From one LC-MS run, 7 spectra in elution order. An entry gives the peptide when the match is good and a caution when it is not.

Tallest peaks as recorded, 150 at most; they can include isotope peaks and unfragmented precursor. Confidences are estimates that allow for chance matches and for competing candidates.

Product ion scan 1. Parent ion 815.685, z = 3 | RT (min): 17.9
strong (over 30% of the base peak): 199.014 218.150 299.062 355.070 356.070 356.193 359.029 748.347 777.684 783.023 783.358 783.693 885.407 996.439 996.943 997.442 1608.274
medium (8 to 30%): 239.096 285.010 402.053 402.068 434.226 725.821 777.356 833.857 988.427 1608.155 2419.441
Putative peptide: KSAS(ph)PEVSEGHENQHGQESEAK
Assignment confidence: low, 60%
Also possible: KS(ph)ASPEVSEGHENQHGQESEAK (very low, 30%)
Same sequence; the site is what is uncertain.
Peak identities (first sequence):
218.150 y2 +AK
434.226 y4 +SE
748.347 y7 +GQE
885.407 y8 +H
725.821 y13++
833.857 y15++ +SE
996.439 y18++ +PEV
356.193 b4-H3PO4
783.023 precursor-H3PO4+++
783.358 precursor-H3PO4+++ iso1
783.693 precursor-H3PO4+++ iso2
996.943 y18++ iso1
997.442 y18++ iso2

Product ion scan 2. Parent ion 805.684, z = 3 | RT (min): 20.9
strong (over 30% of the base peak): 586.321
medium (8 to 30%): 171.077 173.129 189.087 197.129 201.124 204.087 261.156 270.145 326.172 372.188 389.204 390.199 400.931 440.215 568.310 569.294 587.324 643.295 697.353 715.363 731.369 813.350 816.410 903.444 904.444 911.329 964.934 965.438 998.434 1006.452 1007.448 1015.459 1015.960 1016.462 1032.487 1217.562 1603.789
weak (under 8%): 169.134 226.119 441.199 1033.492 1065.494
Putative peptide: STVTGERQS(ph)GDGQESTEPVENK
Assignment confidence: very high, 99%
PTMs: phosphorylation on S9; Molecular formula: C92H152N29O45P; Intensity explained: 80%
Peak identities:
261.156 y2 +NK
390.199 y3 +E
586.321 y5 +PV
715.363 y6 +E
816.410 y7 +T
903.444 y8 +S
1032.487 y9 +E
1217.562 y11 +GQ
189.087 b2 +ST
389.204 b4 +VT
731.369 b7 +GER
372.188 y3-H2O
568.310 y5-H2O
569.294 y5-NH3
697.353 y6-H2O
1015.459 y9-NH3
964.934 y18-H3PO4++
171.077 b2-H2O
270.145 b3-H2O
643.295 b13-H3PO4++
169.134 int(PV-CO)
173.129 int(TV-CO)
197.129 int(PV)
201.124 int(TV)
326.172 int(EPV)
440.215 int(PVEN)
587.324 y5 iso1
904.444 y8 iso1
965.438 y18-H3PO4++ iso1
1016.462 y9-NH3 iso1
1033.492 y9 iso1

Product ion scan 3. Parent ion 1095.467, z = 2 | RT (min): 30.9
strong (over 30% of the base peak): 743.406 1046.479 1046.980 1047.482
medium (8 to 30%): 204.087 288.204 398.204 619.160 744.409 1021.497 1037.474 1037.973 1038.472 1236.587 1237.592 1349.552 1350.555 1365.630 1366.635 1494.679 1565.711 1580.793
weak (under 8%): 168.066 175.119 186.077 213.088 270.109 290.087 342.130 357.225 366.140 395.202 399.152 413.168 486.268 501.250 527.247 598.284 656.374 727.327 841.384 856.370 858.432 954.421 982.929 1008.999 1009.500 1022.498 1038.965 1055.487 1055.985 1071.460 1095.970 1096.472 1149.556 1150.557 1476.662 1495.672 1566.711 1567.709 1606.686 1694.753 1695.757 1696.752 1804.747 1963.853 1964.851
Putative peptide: KGPDEAEESQYDSGIES(ph)LR
Assignment confidence: very high, 99%
PTMs: phosphorylation on S17; Molecular formula: C87H137N24O40P; Intensity explained: 80%
Peak identities:
175.119 y1 +R
288.204 y2 +L
841.384 y7
398.204 b4
527.247 b5 +E
598.284 b6 +A
727.327 b7 +E
856.370 b8 +E
1071.460 b10 +SQ
1349.552 b12 +YD
1606.686 b15 +SGI
357.225 y3-H3PO4
486.268 y4-H3PO4
656.374 y6-H3PO4
743.406 y7-H3PO4
858.432 y8-H3PO4
1021.497 y9-H3PO4
1149.556 y10-H3PO4
1236.587 y11-H3PO4
1365.630 y12-H3PO4
1494.679 y13-H3PO4
1565.711 y14-H3PO4
1694.753 y15-H3PO4
1963.853 y18-H3PO4
1804.747 b17-H3PO4
1046.479 precursor-H3PO4++
213.088 int(PD)
270.109 int(GPD)
342.130 int(PDE)
399.152 int(GPDE)
413.168 int(PDEA)
744.409 y7-H3PO4 iso1
1022.498 y9-H3PO4 iso1
1046.980 precursor-H3PO4++ iso1
1047.482 precursor-H3PO4++ iso2
1150.557 y10-H3PO4 iso1
1237.592 y11-H3PO4 iso1
1350.555 b12 iso1
1366.635 y12-H3PO4 iso1
1495.672 y13-H3PO4 iso1
1566.711 y14-H3PO4 iso1
1567.709 y14-H3PO4 iso2
1695.757 y15-H3PO4 iso1
1696.752 y15-H3PO4 iso2
1964.851 y18-H3PO4 iso1

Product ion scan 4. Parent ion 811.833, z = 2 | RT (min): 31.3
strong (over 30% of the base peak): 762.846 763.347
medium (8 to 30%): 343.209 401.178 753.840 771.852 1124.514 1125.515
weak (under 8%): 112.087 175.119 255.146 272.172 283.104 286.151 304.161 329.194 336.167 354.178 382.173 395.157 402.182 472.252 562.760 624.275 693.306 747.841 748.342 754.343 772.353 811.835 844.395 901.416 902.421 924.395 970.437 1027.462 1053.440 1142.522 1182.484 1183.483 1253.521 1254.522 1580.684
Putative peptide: (ac)-SRDPGS(ph)GGWEEAPR
Assignment confidence: very high, 99%
PTMs: acetylation on the N-terminus and phosphorylation on S6; Molecular formula: C64H96N21O27P; Intensity explained: 82%
Peak identities:
175.119 y1 +R
272.172 y2 +P
343.209 y3 +A
472.252 y4 +E
844.395 y7 +GWE
901.416 y8 +G
286.151 b2 +(ac)-SR
401.178 b3 +D
255.146 y2-NH3
970.437 y9-H3PO4
1027.462 y10-H3PO4
1124.514 y11-H3PO4
562.760 y11-H3PO4++
624.275 b6-H3PO4
924.395 b9-H3PO4
1053.440 b10-H3PO4
1182.484 b11-H3PO4
1253.521 b12-H3PO4
762.846 precursor-H3PO4++
811.835 precursor++
112.087 imm R-NH3
402.182 b3 iso1
763.347 precursor-H3PO4++ iso1
902.421 y8 iso1
1125.515 y11-H3PO4 iso1
1183.483 b11-H3PO4 iso1
1254.522 b12-H3PO4 iso1

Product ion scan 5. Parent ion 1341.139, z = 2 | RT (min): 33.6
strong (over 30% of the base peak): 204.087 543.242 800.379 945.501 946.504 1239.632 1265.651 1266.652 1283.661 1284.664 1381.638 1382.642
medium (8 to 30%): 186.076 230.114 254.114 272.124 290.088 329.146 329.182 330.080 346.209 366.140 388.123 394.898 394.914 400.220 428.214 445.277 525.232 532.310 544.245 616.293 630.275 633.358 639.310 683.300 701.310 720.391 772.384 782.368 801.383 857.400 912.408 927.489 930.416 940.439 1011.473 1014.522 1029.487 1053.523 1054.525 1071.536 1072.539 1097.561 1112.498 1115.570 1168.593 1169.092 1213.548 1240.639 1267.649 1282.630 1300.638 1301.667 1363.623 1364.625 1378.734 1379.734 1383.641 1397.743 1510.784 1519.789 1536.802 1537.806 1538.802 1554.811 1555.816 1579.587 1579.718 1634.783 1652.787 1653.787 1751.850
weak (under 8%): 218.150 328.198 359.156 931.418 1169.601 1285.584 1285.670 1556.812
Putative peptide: TQPSSGVDSAVGTLPATS(ph)PQSTSVQAK
Assignment confidence: very high, 99%
PTMs: phosphorylation on S18; Molecular formula: C108H182N31O46P; Intensity explained: 55%
Peak identities:
218.150 y2 +AK
346.209 y3 +Q
445.277 y4 +V
532.310 y5 +S
633.358 y6 +T
720.391 y7 +S
945.501 y9 +PQ
1112.498 y10 +S(ph)
1213.548 y11 +T
1381.638 y13 +PA
1652.787 y16 +GTL
1751.850 y17 +V
230.114 b2 +TQ
930.416 b10
1029.487 b11 +V
1300.638 b14 +GTL
328.198 y3-H2O
329.182 y3-NH3
927.489 y9-H2O
1014.522 y10-H3PO4
1115.570 y11-H3PO4
1283.661 y13-H3PO4
1363.623 y13-H2O
1554.811 y16-H3PO4
1634.783 y16-H2O
639.310 b7-H2O
912.408 b10-H2O
1011.473 b11-H2O
1282.630 b14-H2O
254.114 int(PSS-H2O)
272.124 int(PSS)
329.146 int(PSSG)
359.156 int(SGVD)
428.214 int(PSSGV)
543.242 int(PSSGVD)
544.245 int(PSSGVD) iso1
931.418 b10 iso1
946.504 y9 iso1
1284.664 y13-H3PO4 iso1
1285.670 y13-H3PO4 iso2
1364.625 y13-H2O iso1
1382.642 y13 iso1
1383.641 y13 iso2
1555.816 y16-H3PO4 iso1
1556.812 y16-H3PO4 iso2
1653.787 y16 iso1

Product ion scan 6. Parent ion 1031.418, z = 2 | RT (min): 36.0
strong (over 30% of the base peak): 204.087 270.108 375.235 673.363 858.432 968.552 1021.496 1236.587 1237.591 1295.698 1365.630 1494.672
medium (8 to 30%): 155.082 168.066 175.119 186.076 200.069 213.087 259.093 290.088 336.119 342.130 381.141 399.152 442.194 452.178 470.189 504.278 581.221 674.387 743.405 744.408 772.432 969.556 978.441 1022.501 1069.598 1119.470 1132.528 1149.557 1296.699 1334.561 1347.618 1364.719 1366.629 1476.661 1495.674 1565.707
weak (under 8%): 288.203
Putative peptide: GPDEAEESQYDS(ph)GIESLR
Assignment confidence: very high, 99%
PTMs: phosphorylation on S12; Molecular formula: C81H125N22O39P; Intensity explained: 62%
Peak identities:
175.119 y1 +R
288.203 y2 +L
375.235 y3 +S
504.278 y4 +E
674.387 y6 +GI
1119.470 y9 +YDS(ph)
1334.561 y11 +SQ
155.082 b2 +GP
270.108 b3 +D
399.152 b4 +E
470.189 b5 +A
743.405 y7-H3PO4
858.432 y8-H3PO4
1021.496 y9-H3PO4
1149.557 y10-H3PO4
1236.587 y11-H3PO4
1365.630 y12-H3PO4
1494.672 y13-H3PO4
1565.707 y14-H3PO4
381.141 b4-H2O
452.178 b5-H2O
581.221 b6-H2O
442.194 a5
213.087 int(PD)
259.093 int(EE)
342.130 int(PDE)
744.408 y7-H3PO4 iso1
1022.501 y9-H3PO4 iso1
1237.591 y11-H3PO4 iso1
1366.629 y12-H3PO4 iso1
1495.674 y13-H3PO4 iso1

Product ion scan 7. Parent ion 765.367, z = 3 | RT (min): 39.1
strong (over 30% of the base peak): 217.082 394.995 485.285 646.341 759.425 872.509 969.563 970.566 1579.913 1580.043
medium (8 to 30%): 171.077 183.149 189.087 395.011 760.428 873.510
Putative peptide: TDSVKT(ph)PESEGNPLLEQLEK
Assignment confidence: low, 50%
Also possible: TDSVKTPES(ph)EGNPLLEQLEK (very low, 25%); TDS(ph)VKTPESEGNPLLEQLEK (very low, 10%)
Same sequence; the site is what is uncertain.
Peak identities (first sequence):
646.341 y5
759.425 y6 +L
872.509 y7 +L
969.563 y8 +P
485.285 y8++
217.082 b2 +TD
189.087 a2
760.428 y6 iso1
873.510 y7 iso1
970.566 y8 iso1

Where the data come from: The analysed material came from Homo sapiens. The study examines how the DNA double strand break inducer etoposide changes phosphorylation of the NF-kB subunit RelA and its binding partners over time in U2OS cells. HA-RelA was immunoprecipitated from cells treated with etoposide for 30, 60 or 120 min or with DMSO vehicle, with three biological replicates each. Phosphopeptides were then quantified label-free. Sample details: strain: U2OS; material: cells; genotype: stable HA-RelA expression; treatment: etoposide; dose: 50 µM; time: 120 min; medium: DMEM with 10% FBS; extract: anti-HA RelA immunoprecipitation, TiO2 phosphopeptide enrichment. Digestion of the proteins employed trypsin. The instrument in this experiment was Q Exactive HF; ions were fragmented by HCD.